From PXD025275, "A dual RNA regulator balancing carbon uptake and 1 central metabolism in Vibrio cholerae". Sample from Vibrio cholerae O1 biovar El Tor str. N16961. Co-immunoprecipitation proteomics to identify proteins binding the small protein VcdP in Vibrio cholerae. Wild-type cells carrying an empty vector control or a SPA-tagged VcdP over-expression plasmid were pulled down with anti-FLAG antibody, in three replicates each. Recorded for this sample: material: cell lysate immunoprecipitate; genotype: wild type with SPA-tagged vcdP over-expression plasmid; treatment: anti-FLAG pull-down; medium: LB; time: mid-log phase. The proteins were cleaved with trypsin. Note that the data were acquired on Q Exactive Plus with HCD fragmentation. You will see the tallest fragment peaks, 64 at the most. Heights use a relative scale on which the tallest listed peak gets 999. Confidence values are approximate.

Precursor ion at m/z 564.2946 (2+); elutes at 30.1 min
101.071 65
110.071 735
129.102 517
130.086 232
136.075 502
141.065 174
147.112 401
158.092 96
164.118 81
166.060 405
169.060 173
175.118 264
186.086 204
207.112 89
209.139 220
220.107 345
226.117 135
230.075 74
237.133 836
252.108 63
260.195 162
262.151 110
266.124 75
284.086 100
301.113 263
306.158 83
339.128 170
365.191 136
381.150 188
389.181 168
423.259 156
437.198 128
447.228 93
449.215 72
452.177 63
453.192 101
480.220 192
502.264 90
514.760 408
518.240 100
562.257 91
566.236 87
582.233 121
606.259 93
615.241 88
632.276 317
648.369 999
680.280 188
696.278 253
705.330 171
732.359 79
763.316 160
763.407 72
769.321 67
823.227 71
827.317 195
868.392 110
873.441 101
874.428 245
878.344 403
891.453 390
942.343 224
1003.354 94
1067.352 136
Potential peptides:
- VHQDPQYLK, probability 0.99
Mods: none
Monoisotopic mass: 1126.5771 Da
Explained intensity: 55%
Bond coverage: 7 of 8
Protein match: Phospholipid-binding protein MlaC (VC_2517, Q9KP59)
Protein positions: 51-59
Protein's organism: Vibrio cholerae
Order not fixed by the main ion series: P5-Q6
Fragment ions:
mz,ion
147.112,y1
260.195,y2
423.259,y3
648.369,y5
891.453,y7
514.760,y8 2+
237.133,b2
365.191,b3
480.220,b4
705.330,b6
868.392,b7
129.102,y1-H2O
130.086,y1-NH3
873.441,y7-H2O
874.428,y7-NH3
209.139,a2
226.117,internal PQ
266.124,internal HQ
381.150,internal HQD
389.181,internal PQY
502.264,internal PQYL
101.071,imm. Q
110.071,imm. H
136.075,imm. Y